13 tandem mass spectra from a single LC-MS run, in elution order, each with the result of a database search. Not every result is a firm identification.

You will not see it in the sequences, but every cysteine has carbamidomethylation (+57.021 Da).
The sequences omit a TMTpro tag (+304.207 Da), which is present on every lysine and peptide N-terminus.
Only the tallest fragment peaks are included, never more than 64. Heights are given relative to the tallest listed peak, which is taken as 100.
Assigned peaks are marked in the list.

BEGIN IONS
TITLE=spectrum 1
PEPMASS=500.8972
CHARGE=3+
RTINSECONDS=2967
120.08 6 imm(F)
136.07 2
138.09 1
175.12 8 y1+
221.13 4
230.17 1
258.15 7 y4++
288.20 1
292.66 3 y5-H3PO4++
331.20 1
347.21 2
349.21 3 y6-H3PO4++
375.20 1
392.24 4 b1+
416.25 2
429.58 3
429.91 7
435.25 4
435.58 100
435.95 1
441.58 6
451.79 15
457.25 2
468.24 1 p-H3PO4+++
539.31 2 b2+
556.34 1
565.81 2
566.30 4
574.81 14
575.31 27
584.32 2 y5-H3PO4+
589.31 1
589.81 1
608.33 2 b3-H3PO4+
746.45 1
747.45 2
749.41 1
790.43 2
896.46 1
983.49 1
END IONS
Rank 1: SFS[Phospho]IS[Phospho]PSRR
P(correct): 95%

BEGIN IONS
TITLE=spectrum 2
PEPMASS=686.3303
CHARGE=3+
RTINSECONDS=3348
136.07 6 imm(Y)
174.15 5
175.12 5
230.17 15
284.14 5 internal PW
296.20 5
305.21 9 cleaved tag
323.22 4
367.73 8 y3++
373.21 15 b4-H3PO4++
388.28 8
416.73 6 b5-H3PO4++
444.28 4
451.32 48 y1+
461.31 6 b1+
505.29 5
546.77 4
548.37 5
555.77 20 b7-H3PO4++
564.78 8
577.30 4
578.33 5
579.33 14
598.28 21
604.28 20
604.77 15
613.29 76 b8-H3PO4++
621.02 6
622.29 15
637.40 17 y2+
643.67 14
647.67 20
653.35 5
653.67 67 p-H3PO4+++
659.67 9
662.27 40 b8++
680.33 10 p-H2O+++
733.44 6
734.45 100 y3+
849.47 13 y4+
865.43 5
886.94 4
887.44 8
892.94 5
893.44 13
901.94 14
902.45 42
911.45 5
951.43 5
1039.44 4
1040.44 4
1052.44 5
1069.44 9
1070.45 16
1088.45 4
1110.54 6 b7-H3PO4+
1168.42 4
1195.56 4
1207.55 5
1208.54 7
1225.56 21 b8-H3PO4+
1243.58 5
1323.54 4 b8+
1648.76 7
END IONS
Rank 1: RQSS[Phospho]SYDDPWK
P(correct): 70%
Runners-up: RQS[Phospho]SSYDDPWK 25%

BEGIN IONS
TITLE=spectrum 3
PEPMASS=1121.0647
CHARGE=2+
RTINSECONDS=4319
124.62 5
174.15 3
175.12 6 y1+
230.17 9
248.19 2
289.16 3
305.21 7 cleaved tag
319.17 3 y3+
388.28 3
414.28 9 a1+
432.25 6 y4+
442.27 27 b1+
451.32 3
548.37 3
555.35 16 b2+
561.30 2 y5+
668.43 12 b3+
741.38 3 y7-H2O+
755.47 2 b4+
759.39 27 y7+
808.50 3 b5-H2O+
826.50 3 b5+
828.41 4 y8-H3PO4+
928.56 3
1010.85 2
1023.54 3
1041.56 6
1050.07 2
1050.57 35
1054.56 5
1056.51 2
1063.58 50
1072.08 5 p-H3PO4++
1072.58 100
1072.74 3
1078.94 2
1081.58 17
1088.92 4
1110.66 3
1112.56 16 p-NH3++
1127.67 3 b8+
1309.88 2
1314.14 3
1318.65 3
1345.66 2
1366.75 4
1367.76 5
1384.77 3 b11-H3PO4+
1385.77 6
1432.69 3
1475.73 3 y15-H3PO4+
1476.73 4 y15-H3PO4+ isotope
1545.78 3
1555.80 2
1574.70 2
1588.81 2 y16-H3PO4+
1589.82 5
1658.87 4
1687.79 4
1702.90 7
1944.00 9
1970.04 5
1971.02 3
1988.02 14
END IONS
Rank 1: HIISATSLSTS[Phospho]PTELGSR
P(correct): 95%

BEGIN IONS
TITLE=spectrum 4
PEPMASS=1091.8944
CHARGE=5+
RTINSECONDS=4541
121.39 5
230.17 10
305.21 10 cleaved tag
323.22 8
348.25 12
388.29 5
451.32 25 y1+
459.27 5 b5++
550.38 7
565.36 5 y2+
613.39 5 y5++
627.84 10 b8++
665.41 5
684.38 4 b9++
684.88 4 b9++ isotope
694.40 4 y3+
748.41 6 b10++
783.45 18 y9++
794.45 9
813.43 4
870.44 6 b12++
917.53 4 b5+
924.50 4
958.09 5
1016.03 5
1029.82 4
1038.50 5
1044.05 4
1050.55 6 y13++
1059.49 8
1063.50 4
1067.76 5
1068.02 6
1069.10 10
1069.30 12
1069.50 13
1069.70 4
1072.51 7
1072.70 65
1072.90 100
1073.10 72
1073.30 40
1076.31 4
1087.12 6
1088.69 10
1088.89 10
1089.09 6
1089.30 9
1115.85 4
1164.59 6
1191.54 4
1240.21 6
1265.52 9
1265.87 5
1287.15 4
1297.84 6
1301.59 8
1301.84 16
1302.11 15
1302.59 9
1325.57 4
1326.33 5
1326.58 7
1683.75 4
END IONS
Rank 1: LLRDDEAHLQEDQGEEECFHDCSAS[Phospho]FEEEPGADKVENK
P(correct): 50%
Runners-up: LLRDDEAHLQEDQGEEECFHDCS[Phospho]ASFEEEPGADKVENK 40%

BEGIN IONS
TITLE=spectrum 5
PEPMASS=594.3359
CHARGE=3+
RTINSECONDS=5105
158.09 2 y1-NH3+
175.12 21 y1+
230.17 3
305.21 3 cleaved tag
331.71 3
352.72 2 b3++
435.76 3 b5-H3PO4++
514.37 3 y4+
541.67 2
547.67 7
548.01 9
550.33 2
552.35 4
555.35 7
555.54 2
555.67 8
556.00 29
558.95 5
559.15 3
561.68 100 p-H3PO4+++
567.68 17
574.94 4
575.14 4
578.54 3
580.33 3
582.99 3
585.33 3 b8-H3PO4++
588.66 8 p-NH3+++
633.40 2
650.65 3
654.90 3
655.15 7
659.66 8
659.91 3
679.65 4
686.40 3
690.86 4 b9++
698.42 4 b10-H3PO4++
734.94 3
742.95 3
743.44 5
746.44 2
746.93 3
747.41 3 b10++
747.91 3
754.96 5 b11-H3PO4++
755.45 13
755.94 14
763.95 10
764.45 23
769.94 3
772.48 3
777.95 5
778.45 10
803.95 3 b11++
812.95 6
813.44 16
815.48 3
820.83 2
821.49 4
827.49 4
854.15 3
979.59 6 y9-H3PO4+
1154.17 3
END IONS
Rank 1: SRRPS[Phospho]LGELLLR
P(correct): 95%

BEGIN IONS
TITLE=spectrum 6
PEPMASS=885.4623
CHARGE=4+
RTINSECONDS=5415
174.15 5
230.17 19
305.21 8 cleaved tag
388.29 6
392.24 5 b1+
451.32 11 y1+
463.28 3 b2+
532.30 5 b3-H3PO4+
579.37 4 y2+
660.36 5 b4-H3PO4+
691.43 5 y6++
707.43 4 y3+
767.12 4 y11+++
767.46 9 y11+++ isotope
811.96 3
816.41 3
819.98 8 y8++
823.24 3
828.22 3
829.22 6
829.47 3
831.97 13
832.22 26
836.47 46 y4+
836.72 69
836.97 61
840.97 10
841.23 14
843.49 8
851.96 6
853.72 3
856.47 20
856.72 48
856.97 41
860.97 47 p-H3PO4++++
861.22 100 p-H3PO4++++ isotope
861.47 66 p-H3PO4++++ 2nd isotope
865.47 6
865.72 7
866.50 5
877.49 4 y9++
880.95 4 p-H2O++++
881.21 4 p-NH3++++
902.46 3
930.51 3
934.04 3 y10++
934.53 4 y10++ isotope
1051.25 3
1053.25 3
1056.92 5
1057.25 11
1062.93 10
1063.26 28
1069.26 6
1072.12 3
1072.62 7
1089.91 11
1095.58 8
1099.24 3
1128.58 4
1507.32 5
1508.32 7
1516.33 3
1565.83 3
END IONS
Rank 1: SAS[Phospho]QS[Phospho]SLDKLDQELKEQQK
P(correct): 50%
Runners-up: SAS[Phospho]QSS[Phospho]LDKLDQELKEQQK 40%; SASQS[Phospho]S[Phospho]LDKLDQELKEQQK 10%

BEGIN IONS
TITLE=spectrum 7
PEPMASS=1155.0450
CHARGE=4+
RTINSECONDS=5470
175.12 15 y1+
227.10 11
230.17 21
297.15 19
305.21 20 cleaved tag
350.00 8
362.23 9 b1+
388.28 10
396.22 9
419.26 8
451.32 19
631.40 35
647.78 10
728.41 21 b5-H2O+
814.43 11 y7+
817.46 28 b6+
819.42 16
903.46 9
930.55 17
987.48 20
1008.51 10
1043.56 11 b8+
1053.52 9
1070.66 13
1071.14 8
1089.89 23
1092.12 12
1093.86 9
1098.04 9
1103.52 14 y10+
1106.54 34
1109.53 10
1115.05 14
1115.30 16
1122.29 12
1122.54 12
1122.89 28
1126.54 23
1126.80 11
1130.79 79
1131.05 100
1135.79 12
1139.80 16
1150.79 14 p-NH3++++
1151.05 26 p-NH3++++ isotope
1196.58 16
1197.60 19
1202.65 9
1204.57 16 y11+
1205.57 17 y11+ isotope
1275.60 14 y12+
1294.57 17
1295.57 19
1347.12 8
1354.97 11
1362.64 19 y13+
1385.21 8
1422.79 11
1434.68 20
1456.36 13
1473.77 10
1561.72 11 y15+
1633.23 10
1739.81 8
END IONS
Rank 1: GPLSSAPEIVHEDLKM[Oxidation]GS[Phospho]DGESDQASATSSDEVQSPVR
P(correct): 45%
Runners-up: GPLSSAPEIVHEDLKM[Oxidation]GSDGES[Phospho]DQASATSSDEVQSPVR 40%

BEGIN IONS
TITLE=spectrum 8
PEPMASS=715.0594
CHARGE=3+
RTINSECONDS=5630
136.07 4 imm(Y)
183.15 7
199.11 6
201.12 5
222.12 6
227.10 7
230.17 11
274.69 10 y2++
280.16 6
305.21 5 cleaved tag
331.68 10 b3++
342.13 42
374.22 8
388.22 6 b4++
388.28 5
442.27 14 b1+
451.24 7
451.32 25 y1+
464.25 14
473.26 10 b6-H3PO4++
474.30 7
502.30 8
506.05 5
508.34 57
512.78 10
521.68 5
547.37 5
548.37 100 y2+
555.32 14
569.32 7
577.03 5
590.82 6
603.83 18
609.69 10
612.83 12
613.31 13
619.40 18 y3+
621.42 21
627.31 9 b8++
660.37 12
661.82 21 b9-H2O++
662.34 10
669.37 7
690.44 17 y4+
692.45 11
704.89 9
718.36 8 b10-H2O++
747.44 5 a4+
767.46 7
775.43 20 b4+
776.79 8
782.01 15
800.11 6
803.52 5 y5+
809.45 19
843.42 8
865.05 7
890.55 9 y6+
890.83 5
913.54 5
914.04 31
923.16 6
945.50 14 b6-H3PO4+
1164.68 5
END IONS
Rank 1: HYGITS[Phospho]PISLAAPK
P(correct): 90%
Runners-up: HYGIT[Phospho]SPISLAAPK 10%

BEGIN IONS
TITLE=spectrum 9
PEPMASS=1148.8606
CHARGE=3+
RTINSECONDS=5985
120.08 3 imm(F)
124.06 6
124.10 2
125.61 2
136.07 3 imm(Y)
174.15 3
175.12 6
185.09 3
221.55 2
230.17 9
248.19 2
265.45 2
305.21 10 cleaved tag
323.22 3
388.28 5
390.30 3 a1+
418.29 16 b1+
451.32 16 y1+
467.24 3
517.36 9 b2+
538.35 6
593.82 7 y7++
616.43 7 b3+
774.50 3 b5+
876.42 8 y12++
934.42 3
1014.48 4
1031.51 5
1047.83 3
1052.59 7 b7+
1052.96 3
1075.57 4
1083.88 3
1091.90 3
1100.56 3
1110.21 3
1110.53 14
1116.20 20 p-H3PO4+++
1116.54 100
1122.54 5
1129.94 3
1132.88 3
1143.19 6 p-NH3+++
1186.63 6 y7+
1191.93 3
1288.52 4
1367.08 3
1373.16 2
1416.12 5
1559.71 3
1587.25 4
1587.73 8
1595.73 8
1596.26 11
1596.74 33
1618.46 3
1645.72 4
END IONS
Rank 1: LVVGTYDSSNAS[Phospho]DSEFSDFETSRDK
P(correct): 30%
Runners-up: LVVGTYDS[Phospho]SNASDSEFSDFETSRDK 30%; LVVGTYDSS[Phospho]NASDSEFSDFETSRDK 25%

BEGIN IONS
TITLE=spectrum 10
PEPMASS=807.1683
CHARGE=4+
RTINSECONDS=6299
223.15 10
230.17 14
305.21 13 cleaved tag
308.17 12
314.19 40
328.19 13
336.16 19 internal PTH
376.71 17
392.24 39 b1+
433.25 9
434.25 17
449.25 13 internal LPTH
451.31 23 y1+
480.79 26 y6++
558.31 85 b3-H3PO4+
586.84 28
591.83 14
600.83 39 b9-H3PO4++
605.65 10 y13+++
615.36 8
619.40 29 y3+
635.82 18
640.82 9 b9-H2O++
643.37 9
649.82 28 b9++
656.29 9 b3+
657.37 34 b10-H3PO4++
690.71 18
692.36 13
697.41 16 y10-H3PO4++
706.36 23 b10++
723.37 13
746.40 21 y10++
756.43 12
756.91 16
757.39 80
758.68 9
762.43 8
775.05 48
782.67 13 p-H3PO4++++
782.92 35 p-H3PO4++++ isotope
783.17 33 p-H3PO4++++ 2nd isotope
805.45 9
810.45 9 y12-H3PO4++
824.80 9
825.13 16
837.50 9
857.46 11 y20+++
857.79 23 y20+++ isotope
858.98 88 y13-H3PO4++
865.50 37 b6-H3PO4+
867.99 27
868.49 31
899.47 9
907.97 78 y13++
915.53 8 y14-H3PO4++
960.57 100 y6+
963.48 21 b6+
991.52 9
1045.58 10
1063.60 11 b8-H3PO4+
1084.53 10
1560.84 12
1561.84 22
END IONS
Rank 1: SPS[Phospho]PPLPTHIPPEPPRT[Phospho]PPFPAK
P(correct): 98%

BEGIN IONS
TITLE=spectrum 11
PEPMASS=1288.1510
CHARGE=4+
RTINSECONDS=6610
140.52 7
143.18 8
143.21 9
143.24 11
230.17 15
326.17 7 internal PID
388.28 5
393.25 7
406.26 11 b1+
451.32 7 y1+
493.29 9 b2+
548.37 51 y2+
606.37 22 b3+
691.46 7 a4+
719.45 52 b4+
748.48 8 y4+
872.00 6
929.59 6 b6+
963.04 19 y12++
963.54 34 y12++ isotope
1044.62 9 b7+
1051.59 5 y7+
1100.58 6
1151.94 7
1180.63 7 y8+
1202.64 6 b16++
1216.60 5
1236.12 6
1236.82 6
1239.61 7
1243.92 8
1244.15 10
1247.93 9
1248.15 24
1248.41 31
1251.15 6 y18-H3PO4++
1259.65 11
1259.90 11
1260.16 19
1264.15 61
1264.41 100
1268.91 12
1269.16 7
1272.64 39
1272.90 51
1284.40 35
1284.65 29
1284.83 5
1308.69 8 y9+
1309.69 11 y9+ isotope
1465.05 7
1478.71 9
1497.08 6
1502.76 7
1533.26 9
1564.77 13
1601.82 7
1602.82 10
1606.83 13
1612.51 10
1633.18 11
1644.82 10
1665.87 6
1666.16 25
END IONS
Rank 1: TSLLPIDETNPDLEEKM[Oxidation]ESSFGS[Phospho]PSKQESSESLPK
P(correct): 50%
Runners-up: TSLLPIDETNPDLEEKM[Oxidation]ES[Phospho]SFGSPSKQESSESLPK 15%; TSLLPIDETNPDLEEKM[Oxidation]ESS[Phospho]FGSPSKQESSESLPK 15%; TSLLPIDET[Phospho]NPDLEEKM[Oxidation]ESSFGSPSKQESSESLPK 10%

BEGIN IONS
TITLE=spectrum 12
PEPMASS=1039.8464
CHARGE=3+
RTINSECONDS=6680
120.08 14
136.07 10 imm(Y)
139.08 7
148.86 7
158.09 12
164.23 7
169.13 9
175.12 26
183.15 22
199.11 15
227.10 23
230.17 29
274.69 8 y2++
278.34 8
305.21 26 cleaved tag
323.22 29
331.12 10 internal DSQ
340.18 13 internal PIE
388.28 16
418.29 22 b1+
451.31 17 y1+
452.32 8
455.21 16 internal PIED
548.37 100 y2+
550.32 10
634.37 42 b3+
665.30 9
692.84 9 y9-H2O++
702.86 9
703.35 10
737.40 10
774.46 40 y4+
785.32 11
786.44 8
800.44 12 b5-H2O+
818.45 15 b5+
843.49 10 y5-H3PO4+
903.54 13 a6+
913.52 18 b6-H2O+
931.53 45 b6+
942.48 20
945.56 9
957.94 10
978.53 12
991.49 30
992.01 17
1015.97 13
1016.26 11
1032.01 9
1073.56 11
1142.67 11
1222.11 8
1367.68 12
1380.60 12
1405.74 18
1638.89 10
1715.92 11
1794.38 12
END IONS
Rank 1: LSEPSLPIEDSQDLYNAS[Phospho]PEPK
P(correct): 85%

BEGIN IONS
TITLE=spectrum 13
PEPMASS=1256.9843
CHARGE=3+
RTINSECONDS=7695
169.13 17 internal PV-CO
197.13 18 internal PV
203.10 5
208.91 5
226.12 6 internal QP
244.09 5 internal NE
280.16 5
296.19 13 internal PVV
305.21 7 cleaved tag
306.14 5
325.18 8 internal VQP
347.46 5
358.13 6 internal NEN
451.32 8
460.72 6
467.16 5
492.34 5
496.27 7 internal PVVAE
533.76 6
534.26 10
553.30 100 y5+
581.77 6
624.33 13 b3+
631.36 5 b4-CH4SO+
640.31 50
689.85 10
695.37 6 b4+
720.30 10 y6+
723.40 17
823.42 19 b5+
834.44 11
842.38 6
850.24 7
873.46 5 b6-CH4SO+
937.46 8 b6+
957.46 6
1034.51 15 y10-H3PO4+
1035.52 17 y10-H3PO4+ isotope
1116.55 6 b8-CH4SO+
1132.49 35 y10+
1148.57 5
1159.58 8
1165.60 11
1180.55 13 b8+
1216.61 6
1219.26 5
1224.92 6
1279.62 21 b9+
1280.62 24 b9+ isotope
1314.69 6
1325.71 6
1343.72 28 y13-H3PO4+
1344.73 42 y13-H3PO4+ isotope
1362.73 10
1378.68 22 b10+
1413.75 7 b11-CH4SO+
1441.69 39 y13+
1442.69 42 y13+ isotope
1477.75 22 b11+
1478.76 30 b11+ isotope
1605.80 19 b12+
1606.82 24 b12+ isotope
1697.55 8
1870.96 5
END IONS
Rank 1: ATM[Oxidation]AQNENVVVQPVVAENIPVIPLSDS[Phospho]PPPSR
P(correct): 90%

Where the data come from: Organisms in this study: Homo sapiens and Bos taurus. Sample details: strain: Expi293; material: cell line tryptic peptides; treatment: pooled quench conditions; extract: phosphopeptide enriched (Zr IMAC); pooled channels: Tris, hydroxylamine, methylamine quench. Digestion enzyme: trypsin. These are HCD spectra acquired on Orbitrap Ascend.